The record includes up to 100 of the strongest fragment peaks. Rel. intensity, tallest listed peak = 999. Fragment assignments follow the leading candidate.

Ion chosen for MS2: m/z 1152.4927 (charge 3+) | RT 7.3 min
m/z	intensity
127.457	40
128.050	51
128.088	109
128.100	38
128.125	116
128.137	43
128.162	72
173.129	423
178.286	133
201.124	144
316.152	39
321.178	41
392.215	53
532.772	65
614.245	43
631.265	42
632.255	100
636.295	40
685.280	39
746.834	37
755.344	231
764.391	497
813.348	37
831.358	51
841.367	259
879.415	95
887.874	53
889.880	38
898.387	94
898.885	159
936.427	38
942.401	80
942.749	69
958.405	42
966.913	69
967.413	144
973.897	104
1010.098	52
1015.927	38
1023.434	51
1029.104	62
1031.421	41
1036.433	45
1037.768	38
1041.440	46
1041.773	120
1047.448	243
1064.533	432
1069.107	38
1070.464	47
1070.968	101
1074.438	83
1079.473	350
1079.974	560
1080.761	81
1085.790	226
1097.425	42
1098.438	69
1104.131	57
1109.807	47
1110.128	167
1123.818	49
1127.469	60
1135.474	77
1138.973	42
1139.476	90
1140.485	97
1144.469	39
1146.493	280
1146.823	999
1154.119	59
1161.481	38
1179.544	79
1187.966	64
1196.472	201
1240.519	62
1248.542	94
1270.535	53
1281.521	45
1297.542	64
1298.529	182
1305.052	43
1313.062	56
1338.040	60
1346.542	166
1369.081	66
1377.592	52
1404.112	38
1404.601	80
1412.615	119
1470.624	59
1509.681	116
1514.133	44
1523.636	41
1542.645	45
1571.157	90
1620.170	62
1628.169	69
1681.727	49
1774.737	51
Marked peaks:
- y(3), 321.18
- y(4), 392.22
- y(7), 764.39
- y(8), 879.42
- y(10), 1064.53
- y(10)^2+, 532.77
- y(14), 1509.68
- y(14)^2+, 755.34
- y(16), 1681.73
- y(16)^2+, 841.37
- y(17)^2+, 898.39
- y(18)^2+, 966.91
- y(20)^2+, 1079.47
- y(23)^2+, 1248.54
- y(24)^2+, 1313.06
- y(25)^2+, 1377.59
- y(27)^2+, 1470.62
- y(28)^2+, 1514.13
- y(29)^2+, 1542.65
- y(30)^2+, 1571.16
- y(31)^2+, 1628.17
- y(31)^3+, 1085.79
- b(2), 201.12
- b(7), 631.27
- b(9), 831.36
- b(13), 1298.53
- b(15), 1523.64
- b(17), 1774.74
- b(17)^2+, 887.87
- b(19)^2+, 973.90
- b(21)^2+, 1074.44
- b(23)^2+, 1196.47
- b(26)^2+, 1346.54
- y(14)-NH3^2+, 746.83
- y(17)-NH3^2+, 889.88
- y(18)-NH3^2+, 958.41
- y(20)-H2O^2+, 1070.46
- y(20)-NH3^2+, 1070.97
- y(25)-NH3^2+, 1369.08
- y(26)-H2O^2+, 1404.11
- y(26)-NH3^2+, 1404.60
- b(7)-NH3, 614.25
- b(8)-NH3, 685.28
- b(23)-NH3^2+, 1187.97
- b(26)-NH3^2+, 1338.04
- a(2), 173.13
- a(13), 1270.54
- p-H2O^3+, 1146.49
- p-NH3^3+, 1146.82
- y(17)^2+ isotope, 898.89
- y(18)^2+ isotope, 967.41
- y(20)^2+ isotope, 1079.97
Peptide call: SLNGGSDAQ(+0.98)ESNHPQHNGDSNEDGKDSREASSK, probability 0.45; or SLN(+0.98)GGSDAQESNHPQHNGDSNEDGKDSREASSK, probability 0.35
Localization is not certain.
Neutral mass: 3454.456 Da

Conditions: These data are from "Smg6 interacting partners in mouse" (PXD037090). The sample originates from Mus musculus. Adult mouse testis lysate in nondenaturing buffer; IP with anti-SMG6, anti-SMG7 or rabbit IgG on Dynabeads Protein G; washed; nanoLC (C18, 30 min gradient) Orbitrap MS with HCD data-dependent acquisition. Experimental condition: material: chromatoid body from testis; genotype: Smg6 germ-cell conditional knockout (Ngn3-Cre); extract: DDX4 immunoprecipitation (chromatoid body isolation). Digestion of the proteins employed trypsin. Spectra were acquired by HCD fragmentation; the instrument was LTQ Orbitrap Elite.